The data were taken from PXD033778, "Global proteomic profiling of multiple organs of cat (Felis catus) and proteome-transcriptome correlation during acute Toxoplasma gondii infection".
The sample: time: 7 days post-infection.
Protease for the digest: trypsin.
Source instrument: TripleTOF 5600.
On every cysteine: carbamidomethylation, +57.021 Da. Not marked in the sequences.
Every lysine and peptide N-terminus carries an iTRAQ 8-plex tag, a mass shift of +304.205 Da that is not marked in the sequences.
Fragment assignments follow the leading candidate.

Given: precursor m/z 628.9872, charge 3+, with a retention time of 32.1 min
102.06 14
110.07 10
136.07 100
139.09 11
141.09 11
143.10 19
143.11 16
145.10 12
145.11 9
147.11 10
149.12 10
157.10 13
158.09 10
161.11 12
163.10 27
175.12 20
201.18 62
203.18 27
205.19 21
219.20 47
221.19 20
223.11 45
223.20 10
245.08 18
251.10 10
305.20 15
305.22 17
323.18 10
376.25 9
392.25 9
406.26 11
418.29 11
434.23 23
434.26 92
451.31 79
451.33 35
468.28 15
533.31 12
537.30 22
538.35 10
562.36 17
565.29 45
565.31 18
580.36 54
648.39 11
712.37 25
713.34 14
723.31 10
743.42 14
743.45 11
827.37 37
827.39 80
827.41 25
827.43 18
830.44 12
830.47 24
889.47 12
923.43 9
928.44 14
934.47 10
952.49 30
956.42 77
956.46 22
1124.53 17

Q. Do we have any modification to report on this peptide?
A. No, there is none to report.

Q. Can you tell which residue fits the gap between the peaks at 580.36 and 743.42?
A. The spacing of 163.06 matches tyrosine (Y), whose residue mass is 163.06.

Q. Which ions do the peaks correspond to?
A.
- y_1+ +K, 451.31
- y_2+ +E, 580.36
- y_3+ +Y, 743.42
- y_4+ +S, 830.47
- b_1+ +E, 434.26
- b_2+ +M, 565.29
- b_3+ +F, 712.37
- b_4+ +D, 827.39
- b_5+ +E, 956.42
- b_7-H2O+, 1124.53
- a_1+, 406.26
- a_2+, 537.30
- int SY-CO, 223.11
- int DE, 245.08
- int SY, 251.10
- Y immonium, 136.07

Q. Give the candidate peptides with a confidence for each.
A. EMFDEVSYEK (very high)

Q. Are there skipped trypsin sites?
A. No, none.

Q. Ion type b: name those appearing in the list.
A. b1, b2, b3, b4 and b5.

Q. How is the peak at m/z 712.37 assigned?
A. Assignment for m/z 712.37: b_3+, i.e. the first 3 residues (EMF), charge 1+.

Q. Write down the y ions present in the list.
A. y1, y2, y3 and y4.